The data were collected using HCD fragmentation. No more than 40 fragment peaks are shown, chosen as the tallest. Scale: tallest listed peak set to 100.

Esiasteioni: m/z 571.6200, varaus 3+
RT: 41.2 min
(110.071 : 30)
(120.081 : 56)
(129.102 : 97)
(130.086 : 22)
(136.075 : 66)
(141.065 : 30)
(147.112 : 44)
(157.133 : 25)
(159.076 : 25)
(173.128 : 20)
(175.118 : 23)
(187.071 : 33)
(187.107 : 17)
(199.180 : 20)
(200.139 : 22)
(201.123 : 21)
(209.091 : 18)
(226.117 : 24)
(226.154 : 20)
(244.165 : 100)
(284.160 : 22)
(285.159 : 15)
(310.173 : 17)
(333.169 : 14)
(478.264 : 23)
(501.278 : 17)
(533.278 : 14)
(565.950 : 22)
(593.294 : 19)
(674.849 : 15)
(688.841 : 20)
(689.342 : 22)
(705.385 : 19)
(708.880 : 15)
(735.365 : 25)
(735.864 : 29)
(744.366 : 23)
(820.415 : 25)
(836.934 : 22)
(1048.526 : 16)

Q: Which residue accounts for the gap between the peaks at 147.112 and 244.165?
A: A residue mass of 97.053, that of proline (P), matches the observed gap of 97.053.

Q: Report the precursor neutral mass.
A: Mass (neutral) 1711.838 Da, computed as (m/z − 1.00728) × 3.

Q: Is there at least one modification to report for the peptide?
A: No, there is none to report.

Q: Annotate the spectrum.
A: 110.071 (imm(H)), 120.081 (imm(F)), 129.102 (y1-18), 130.086 (y1-17), 147.112 (y1), 226.117 (b2-18), 226.154 (y2-18), 244.165 (y2), 333.169 (b6(2+)), 478.264 (y4), 533.278 (y14(3+)), 565.950 (precursor-17(3+)), 593.294 (y10(2+)), 705.385 (y6), 820.415 (y7), 1048.526 (y9)

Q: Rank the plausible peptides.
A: DKNGIHDLDNISFPK
Conf.: probable
Not ruled out: none found